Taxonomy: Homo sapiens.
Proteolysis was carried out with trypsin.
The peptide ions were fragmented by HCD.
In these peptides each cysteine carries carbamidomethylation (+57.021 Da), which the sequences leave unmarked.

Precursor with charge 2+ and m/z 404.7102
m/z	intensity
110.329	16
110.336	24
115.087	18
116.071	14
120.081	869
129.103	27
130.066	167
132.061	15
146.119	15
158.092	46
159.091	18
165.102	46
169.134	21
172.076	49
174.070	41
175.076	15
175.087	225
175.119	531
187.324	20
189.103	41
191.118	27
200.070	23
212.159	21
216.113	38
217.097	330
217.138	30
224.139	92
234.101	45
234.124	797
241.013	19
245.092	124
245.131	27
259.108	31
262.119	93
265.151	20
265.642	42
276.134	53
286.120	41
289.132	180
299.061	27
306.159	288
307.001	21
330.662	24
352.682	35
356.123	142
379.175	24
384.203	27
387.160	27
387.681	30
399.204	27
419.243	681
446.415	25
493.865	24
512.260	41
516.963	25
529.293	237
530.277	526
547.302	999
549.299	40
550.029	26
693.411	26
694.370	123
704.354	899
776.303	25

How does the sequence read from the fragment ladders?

The precursor has m/z 404.7102 and charge 2+, which gives a neutral mass of 807.406 Da.

From a start of water plus a proton (19.018), the y ions read from the C-terminal end:
y1 175.119: +156.101 = R
y2 306.159: +131.040 = M
y3 419.243: +113.084 = L/I
y4 547.302: +128.059 = Q
y5 694.370: +147.068 = F
Gap between the last y ion and the whole peptide (MH+): 114.04 = N

Match: NFQLMR, calculated mass 807.406 Da. Telling L from I takes more than these masses.

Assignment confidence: 99%
Explained peaks: F immonium (120.081); y1-17 (158.092); y1 (175.119); int(LM-28) (217.138); a2 (234.124); b2-17 (245.092); int(LM) (245.131); b2 (262.119); y4-17^2+ (265.642); int(FQ) (276.134); y2-17 (289.132); y2 (306.159); y3 (419.243); y4-18 (529.293); y4-17 (530.277); y4 (547.302); y5 (694.370)